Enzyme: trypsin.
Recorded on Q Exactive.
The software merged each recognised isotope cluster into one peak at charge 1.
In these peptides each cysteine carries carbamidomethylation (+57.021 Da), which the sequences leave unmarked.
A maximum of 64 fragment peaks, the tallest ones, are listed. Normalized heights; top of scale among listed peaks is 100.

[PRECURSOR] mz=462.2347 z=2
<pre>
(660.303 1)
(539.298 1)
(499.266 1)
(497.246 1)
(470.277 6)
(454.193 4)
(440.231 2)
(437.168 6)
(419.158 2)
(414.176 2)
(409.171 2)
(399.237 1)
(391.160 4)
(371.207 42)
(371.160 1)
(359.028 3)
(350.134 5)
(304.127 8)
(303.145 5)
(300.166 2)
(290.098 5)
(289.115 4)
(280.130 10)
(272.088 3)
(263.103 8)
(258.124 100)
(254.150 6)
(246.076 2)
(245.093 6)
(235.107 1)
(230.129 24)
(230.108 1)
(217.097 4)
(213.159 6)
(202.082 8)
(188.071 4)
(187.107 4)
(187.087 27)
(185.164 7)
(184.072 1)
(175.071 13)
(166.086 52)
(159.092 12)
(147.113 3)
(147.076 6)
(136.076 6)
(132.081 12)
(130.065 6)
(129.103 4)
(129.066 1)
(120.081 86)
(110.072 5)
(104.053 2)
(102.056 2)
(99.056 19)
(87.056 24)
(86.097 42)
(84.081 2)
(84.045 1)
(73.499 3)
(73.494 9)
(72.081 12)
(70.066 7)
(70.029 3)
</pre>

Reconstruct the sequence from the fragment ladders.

The precursor, m/z 462.2347 with charge state 2+, has neutral mass 922.455 Da.

y series read C-terminus first; origin at water plus a proton (19.018):
y1 166.086: +147.068 = F
y2 280.130: +114.044 = N
y4 454.193: +174.063 = perhaps S + S
Mass difference, last y ion to MH+: 469.27 = an open gap

From the N-terminus, the b series, with one proton (1.007) as its origin:
b2 258.124: +257.117 = a gap consistent with A + W, or E + Q
b3 371.207: +113.083 = L/I
b4 470.277: +99.070 = V

From these steps alone: (257.117 Da)LV(174.063 Da)NF. Leu and Ile weigh the same, so both are written L.

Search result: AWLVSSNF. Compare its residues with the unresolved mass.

- AW: calculated 257.116, observed 257.117
- SS: calculated 174.064, observed 174.063
Whole peptide: calculated 922.455 Da, measured 922.455.

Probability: 95%
Marked peaks: 72.081 immonium V; 86.097 immonium L/I; 87.056 immonium N; 120.081 immonium F; 147.076 internal SS-CO; 159.092 immonium W; 166.086 y1; 175.071 internal SS; 184.072 internal SN-H2O; 185.164 internal LV-CO; 187.107 internal VS; 202.082 internal SN; 213.159 internal LV; 230.129 a2; 258.124 b2; 263.103 y2-NH3; 280.130 y2; 289.115 internal SSN; 350.134 y3-NH3; 371.207 b3; 399.237 internal WLV; 437.168 y4-NH3; 454.193 y4; 470.277 b4; 539.298 b5-H2O